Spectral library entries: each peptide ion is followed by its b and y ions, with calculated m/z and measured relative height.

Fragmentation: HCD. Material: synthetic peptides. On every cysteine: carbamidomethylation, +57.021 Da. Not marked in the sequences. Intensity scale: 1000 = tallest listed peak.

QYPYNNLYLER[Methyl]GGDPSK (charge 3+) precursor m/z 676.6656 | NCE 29
147.1128  70 "y1"
234.1448  30 "y2"
292.1292  100 "b2"
331.1976  580 "y3"
568.2908  60 "y10²⁺"
624.8328  30 "y11²⁺"
681.8542  70 "y12²⁺"
730.3842  30 "y7"
738.8757  210 "y13²⁺"
820.4073  210 "y14²⁺"
859.4268  20 "y8"
868.9338  1000 "y15²⁺"
950.4654  20 "y16²⁺"
972.5109  30 "y9"
1135.5742  50 "y10"

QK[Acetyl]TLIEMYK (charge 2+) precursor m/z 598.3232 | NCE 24
147.1128  240 "y1"
299.1714  200 "b2"
310.1761  230 "y2"
400.2191  30 "b3"
441.2166  220 "y3"
513.3031  30 "b4"
534.2939  50 "y8²⁺"
570.2592  710 "y4"
626.3872  30 "b5"
683.3433  510 "y5"
796.4274  330 "y6"
897.4750  1000 "y7"
1067.5806  30 "y8"

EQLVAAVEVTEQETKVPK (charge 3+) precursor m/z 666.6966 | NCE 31
147.1128  120 "y1"
244.1656  1000 "y2"
258.1085  420 "b2"
343.2340  120 "y3"
371.1925  330 "b3"
470.2609  140 "b4"
471.3289  20 "y4"
530.2877  60 "y9²⁺"
572.3766  70 "y5"
579.8219  100 "y10²⁺"
644.3432  150 "y11²⁺"
693.8774  170 "y12²⁺"
701.4192  70 "y6"
729.3959  220 "y13²⁺"
764.9145  690 "y14²⁺"
814.4487  280 "y15²⁺"
829.4778  120 "y7"
870.9907  140 "y16²⁺"
958.5204  130 "y8"
1059.5681  370 "y9"
1158.6365  170 "y10"
1287.6791  170 "y11"
1386.7474  70 "y12"

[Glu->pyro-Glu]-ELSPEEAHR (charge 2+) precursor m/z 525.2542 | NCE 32
175.1190  110 "y1"
225.1234  40 "b2"
312.1554  60 "b3"
312.1779  70 "y2"
321.1537  10 "y5²⁺"
369.6801  1000 "y6²⁺"
383.2150  180 "y3"
409.2082  10 "b4"
413.1961  250 "y7²⁺"
512.2576  220 "y4"
538.2507  20 "b5"
641.3002  180 "y5"
667.2933  10 "b6"
738.3529  330 "y6"
825.3849  40 "y7"
875.3893  10 "b8"

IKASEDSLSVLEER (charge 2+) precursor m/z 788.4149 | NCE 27
175.1190  70 "y1"
242.1863  410 "b2"
304.1616  160 "y2"
313.2234  140 "b3"
400.2554  40 "b4"
433.2041  90 "y3"
529.2980  70 "b5"
546.2882  140 "y4"
644.3250  120 "b6"
645.3566  90 "y5"
731.3570  40 "b7"
731.8728  680 "y13²⁺"
732.3887  580 "y6"
844.4411  100 "b8"
845.4727  130 "y7"
931.4731  30 "b9"
932.5048  300 "y8"
1030.5415  60 "b10"
1047.5317  290 "y9"
1143.6256  30 "b11"
1176.5742  150 "y10"
1263.6063  420 "y11"
1272.6682  50 "b12"
1334.6434  1000 "y12"
1401.7108  20 "b13"

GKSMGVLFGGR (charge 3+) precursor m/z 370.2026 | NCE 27
175.1190  110 "y1"
186.1237  60 "b2"
218.6188  120 "y4²⁺"
232.1404  50 "y2"
273.1557  10 "b3"
275.1608  30 "y5²⁺"
289.1619  660 "y3"
404.1962  20 "b4"
436.2303  1000 "y4"
461.2177  90 "b5"
549.3143  210 "y5"
560.2861  310 "b6"
673.3702  90 "b7"
705.4042  10 "y7"

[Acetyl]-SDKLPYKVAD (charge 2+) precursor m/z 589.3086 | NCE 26
134.0448  110 "y1"
205.0819  470 "y2"
304.1503  170 "y3"
346.6843  20 "y6²⁺"
373.1718  400 "b3"
403.2263  20 "y7²⁺"
432.2453  170 "y4"
437.7371  70 "b7²⁺"
467.2738  150 "y8²⁺"
486.2558  1000 "b4"
487.2713  640 "b8²⁺"
522.7899  360 "b9²⁺"
524.7873  50 "y9²⁺"
583.3086  30 "b5"
595.3086  40 "y5"
692.3614  780 "y6"
746.3719  110 "b6"
805.4454  200 "y7"
874.4669  100 "b7"
933.5404  10 "y8"
973.5353  70 "b8"

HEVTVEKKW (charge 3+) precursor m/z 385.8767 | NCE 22
205.0972  120 "y1"
231.1472  150 "y3²⁺"
234.1161  80 "b4²⁺"
267.1088  210 "b2"
295.6685  130 "y4²⁺"
333.1921  240 "y2"
345.2027  150 "y5²⁺"
348.1716  80 "b6²⁺"
366.1772  310 "b3"
395.7265  70 "y6²⁺"
445.2607  150 "y7²⁺"
461.2871  340 "y3"
467.2249  1000 "b4"
476.2665  380 "b8²⁺"
509.7820  340 "y8²⁺"
566.2933  230 "b5"
590.3297  740 "y4"
689.3981  140 "y5"
695.3359  130 "b6"
790.4457  40 "y6"
823.4308  40 "b7"

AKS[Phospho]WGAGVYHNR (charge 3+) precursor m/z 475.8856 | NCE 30
175.1190  130 "y1"
200.1394  390 "b2"
213.6140  230 "y3²⁺"
289.1619  270 "y2"
295.1457  350 "y4²⁺"
344.6799  100 "y5²⁺"
367.1377  40 "b3"
373.1906  210 "y6²⁺"
408.7092  130 "y7²⁺"
426.2208  690 "y3"
437.2199  220 "y8²⁺"
530.2596  290 "y9²⁺"
589.2841  1000 "y4"
613.7588  70 "y10²⁺"
688.3525  110 "y5"
738.2971  60 "b7"
745.3740  340 "y6"
816.4111  170 "y7"
837.3655  50 "b8"
873.4326  250 "y8"
1059.5118  50 "y9"

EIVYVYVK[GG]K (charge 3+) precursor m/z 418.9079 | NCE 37
147.1128  100 "y1"
243.1339  280 "b2"
342.2024  230 "b3"
389.2507  1000 "y2"
488.3191  360 "y3"
505.2657  240 "b4"
651.3824  390 "y4"
750.4509  120 "y5"
913.5142  30 "y6"